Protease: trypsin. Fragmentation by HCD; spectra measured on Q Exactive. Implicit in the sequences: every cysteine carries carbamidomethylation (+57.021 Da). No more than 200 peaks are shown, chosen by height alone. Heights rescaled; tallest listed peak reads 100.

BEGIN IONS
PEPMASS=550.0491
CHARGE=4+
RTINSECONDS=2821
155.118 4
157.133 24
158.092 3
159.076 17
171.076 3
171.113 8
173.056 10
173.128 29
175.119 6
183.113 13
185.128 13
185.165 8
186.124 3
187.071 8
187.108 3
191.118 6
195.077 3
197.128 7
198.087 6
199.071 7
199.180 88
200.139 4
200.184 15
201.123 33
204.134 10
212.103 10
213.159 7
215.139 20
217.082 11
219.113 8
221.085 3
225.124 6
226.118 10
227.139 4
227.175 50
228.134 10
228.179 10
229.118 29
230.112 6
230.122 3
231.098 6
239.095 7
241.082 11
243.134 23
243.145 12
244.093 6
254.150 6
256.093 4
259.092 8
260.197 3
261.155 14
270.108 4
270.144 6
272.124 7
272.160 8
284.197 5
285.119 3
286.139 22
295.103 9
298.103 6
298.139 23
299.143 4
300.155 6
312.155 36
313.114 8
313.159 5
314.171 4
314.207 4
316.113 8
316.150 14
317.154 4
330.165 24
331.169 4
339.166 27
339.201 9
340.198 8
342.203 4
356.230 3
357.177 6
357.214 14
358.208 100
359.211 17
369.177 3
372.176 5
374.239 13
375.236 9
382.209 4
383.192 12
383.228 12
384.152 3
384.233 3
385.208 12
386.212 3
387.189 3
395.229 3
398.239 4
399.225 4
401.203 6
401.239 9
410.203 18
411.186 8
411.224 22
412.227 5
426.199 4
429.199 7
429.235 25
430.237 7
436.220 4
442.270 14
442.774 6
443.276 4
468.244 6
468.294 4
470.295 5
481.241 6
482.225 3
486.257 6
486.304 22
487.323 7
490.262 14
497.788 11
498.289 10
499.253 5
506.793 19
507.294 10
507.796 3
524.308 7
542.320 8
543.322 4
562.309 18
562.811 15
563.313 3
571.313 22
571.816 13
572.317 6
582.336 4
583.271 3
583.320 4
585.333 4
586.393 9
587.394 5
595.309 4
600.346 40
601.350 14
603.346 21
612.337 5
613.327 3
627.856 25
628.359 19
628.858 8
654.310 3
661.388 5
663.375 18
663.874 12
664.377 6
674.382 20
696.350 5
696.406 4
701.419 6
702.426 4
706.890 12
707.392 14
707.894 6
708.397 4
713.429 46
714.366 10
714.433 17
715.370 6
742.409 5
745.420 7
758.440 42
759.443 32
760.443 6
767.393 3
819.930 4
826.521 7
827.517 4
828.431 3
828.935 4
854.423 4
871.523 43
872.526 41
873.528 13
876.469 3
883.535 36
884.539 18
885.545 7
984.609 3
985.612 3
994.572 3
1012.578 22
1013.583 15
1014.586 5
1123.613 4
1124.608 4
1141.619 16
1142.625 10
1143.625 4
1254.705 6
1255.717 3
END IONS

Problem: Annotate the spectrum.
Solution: 157.133 (internal AL-CO) | 159.076 (internal AS) | 171.113 (internal LG) | 173.056 (internal GD) | 185.128 (internal AL) | 185.165 (internal VL-CO) | 186.124 (y2-H2O) | 187.071 (internal DA) | 187.108 (y2-NH3) | 199.071 (internal DT-H2O) | 200.139 (internal LN-CO) | 201.123 (a2) | 204.134 (y2) | 212.103 (internal PGG) | 213.159 (internal VL) | 215.139 (internal LE-CO) | 217.082 (internal DT) | 225.124 (internal LE-H2O) | 228.134 (internal LN) | 229.118 (b2) | 230.112 (internal ASA) | 230.122 (b2 13C) | 231.098 (internal EE-CO) | 241.082 (internal EE-H2O) | 243.134 (internal LE) | 243.145 (y3-H2O) | 244.093 (internal GDA) | 254.150 (internal SAL-H2O) | 259.092 (internal EE) | 261.155 (y3) | 272.160 (internal SAL) | 284.197 (internal GLL) | 286.139 (internal LGD) | 298.103 (internal EEG-H2O) | 298.139 (internal DTV-H2O) | 299.143 (internal DTV-H2O 13C) | 300.155 (internal EGL) | 312.155 (b3-H2O) | 313.159 (b3-H2O 13C) | 314.171 (internal ALE) | 314.207 (internal TVL) | 316.113 (internal EEG) | 316.150 (internal DTV) | 317.154 (internal DTV 13C) | 330.165 (b3) | 331.169 (b3 13C) | 340.198 (y4-H2O) | 356.230 (internal LNK) | 357.177 (internal LGDA) | 358.208 (y4) | 359.211 (y4 13C) | 372.176 (internal LEE) | 385.208 (internal VLGD) | 386.212 (internal VLGD 13C) | 398.239 (internal GLLN) | 401.203 (internal SALE) | 401.239 (a4) | 411.224 (b4-H2O) | 412.227 (b4-H2O 13C) | 429.199 (internal LEEG) | 429.235 (b4) | 430.237 (b4 13C) | 442.270 (y9 2+) | 442.774 (y9 2+ 13C) | 443.276 (y9 2+ 13C2) | 486.304 (y5) | 497.788 (y10-H2O 2+) | 498.289 (y10-H2O 2+ 13C) | 506.793 (y10 2+) | 507.294 (y10 2+ 13C) | 507.796 (y10 2+ 13C2) | 524.308 (b5-H2O) | 542.320 (b5) | 543.322 (b5 13C) | 562.309 (y11-H2O 2+) | 562.811 (y11-H2O 2+ 13C) | 563.313 (y11-H2O 2+ 13C2) | 571.313 (y11 2+) | 571.816 (y11 2+ 13C) | 572.317 (y11 2+ 13C2) | 583.320 (y6-NH3) | 600.346 (y6) | 601.350 (y6 13C) | 627.856 (y12 2+) | 628.359 (y12 2+ 13C) | 628.858 (y12 2+ 13C2) | 663.375 (y13 2+) | 663.874 (y13 2+ 13C) | 664.377 (y13 2+ 13C2) | 696.350 (b7-H2O) | 696.406 (y7-NH3) | 706.890 (y14 2+) | 707.392 (y14 2+ 13C) | 707.894 (y14 2+ 13C2) | 708.397 (y14 2+ 13C3) | 713.429 (y7) | 714.366 (b7) | 714.433 (y7 13C) | 715.370 (b7 13C) | 742.409 (y15 2+) | 767.393 (b8-H2O) | 826.521 (y8) | 827.517 (y8 13C) | 828.431 (y17 2+) | 828.935 (y17 2+ 13C) | 854.423 (b9-H2O) | 876.469 (y18-NH3 2+) | 883.535 (y9) | 884.539 (y9 13C) | 885.545 (y9 13C2) | 994.572 (y10-H2O) | 1012.578 (y10) | 1013.583 (y10 13C) | 1014.586 (y10 13C2) | 1123.613 (y11-H2O) | 1124.608 (y11-H2O 13C) | 1141.619 (y11) | 1142.625 (y11 13C) | 1143.625 (y11 13C2) | 1254.705 (y12) | 1255.717 (y12 13C)

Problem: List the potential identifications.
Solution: IDTVLGDASALEEGLLNKPGGK [99%]
Probable second peptide in the scan: LLIGDVINIK [z=2] - 227.175 (b2) | 260.197 (y2) | 374.239 (y3) | 487.323 (y4) | 586.393 (y5) | 701.419 (y6) | 758.440 (y7) | 871.523 (y8) | 984.609 (y9)